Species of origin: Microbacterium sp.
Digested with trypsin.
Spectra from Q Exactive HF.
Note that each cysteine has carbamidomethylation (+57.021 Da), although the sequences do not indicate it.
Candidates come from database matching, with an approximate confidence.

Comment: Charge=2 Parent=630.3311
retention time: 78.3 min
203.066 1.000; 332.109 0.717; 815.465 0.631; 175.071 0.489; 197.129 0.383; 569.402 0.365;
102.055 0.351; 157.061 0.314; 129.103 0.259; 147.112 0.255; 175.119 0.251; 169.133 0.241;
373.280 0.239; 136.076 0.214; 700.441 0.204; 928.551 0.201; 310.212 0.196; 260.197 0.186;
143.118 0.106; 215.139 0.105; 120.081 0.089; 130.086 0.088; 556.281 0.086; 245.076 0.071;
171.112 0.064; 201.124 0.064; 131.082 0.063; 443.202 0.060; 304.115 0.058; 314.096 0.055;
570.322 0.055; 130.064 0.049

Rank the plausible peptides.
{"SDEIDMPVLLK": "secure"}

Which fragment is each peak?
ion	m/z
imm E	102.055
y1-H2O	129.103
y1-NH3	130.086
y1	147.112
int PV-CO	169.133
a2	175.071
int PV	197.129
b2	203.066
int DE	245.076
y2	260.197
a3	304.115
int PVL	310.212
b3-H2O	314.096
b3	332.109
y3	373.280
y5	569.402
y6	700.441
y7	815.465
y8	928.551

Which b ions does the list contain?
b2 and b3.